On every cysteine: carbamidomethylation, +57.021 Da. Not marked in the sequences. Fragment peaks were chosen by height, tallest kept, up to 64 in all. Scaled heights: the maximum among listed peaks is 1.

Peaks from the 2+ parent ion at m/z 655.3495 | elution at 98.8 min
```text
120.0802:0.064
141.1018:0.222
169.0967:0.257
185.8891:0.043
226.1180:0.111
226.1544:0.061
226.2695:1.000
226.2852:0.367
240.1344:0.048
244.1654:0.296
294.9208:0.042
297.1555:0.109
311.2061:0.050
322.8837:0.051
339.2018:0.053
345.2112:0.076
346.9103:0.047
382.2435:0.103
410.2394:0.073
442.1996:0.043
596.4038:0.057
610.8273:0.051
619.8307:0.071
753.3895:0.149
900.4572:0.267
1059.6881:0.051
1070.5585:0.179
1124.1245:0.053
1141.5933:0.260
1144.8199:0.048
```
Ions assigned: 120.0802 -> imm(F); 141.1018 -> a2; 169.0967 -> b2; 226.1180 -> internal PAG; 226.1544 -> y2-H2O; 240.1344 -> b3; 244.1654 -> y2; 297.1555 -> b4; 339.2018 -> internal PAGL; 345.2112 -> y3; 382.2435 -> a5; 410.2394 -> b5; 610.8273 -> y12-H2O++; 619.8307 -> y12++; 753.3895 -> y7; 900.4572 -> y8; 1070.5585 -> y10; 1141.5933 -> y11
Candidate: APAGLFGGFFTPK
Confidence: 0.99
Lower-ranked matches: none
Chemical formula: C65H92N14O15
Error: -1.7 ppm
Cleavages seen: 8 of 12
Protein's organism: Chlamydomonas reinhardtii

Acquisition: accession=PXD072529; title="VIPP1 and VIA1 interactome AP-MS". The study covers Synechocystis sp. PCC 6803 and Chlamydomonas reinhardtii. Conditions of this sample: extract: co-immunoprecipitation eluate, in-gel trypsin digest. Protease used: trypsin. Ions fragmented via HCD.